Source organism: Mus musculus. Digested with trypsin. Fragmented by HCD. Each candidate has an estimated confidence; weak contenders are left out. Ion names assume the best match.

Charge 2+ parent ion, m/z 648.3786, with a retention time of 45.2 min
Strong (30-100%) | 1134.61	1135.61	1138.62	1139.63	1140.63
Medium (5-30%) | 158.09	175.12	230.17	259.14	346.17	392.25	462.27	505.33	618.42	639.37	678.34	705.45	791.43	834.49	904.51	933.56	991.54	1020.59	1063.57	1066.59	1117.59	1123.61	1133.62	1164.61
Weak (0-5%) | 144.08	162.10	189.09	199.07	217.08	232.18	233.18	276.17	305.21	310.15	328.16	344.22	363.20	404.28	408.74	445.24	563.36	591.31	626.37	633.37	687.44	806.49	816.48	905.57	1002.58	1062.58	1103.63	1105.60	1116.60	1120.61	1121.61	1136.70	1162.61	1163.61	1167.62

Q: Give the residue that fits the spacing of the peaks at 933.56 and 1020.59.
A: With a residue mass of 87.03, serine (S) matches the gap of 87.03.

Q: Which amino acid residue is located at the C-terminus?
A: R, that is, arginine.

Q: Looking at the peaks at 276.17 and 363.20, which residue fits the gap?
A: Observed difference: 87.03. Matching residue: serine (S). Residue mass: 87.03.

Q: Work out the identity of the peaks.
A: 834.49 b5; 462.27 y4; 175.12 y1; 639.37 prec-H2O 2+; 933.56 b6; 618.42 b3; 392.25 b1; 904.51 y8; 791.43 y7; 505.33 b2; 346.17 y3-NH3; 158.09 y1-NH3; 678.34 y6; 1020.59 b7; 259.14 y2-NH3; 705.45 b4; 816.48 b5-H2O; 1103.63 b8-H2O; 276.17 y2; 363.20 y3; 687.44 b4-H2O; 305.21 cleaved tag; 806.49 a5; 1002.58 b7-H2O; 445.24 y4-NH3; 905.57 a6; 591.31 y5

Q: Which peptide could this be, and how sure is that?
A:
  (+304.21)-SILSEVSTR [almost certain]

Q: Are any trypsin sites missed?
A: There are none.

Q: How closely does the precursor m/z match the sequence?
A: Expected m/z 648.3781; deviation +0.7 ppm.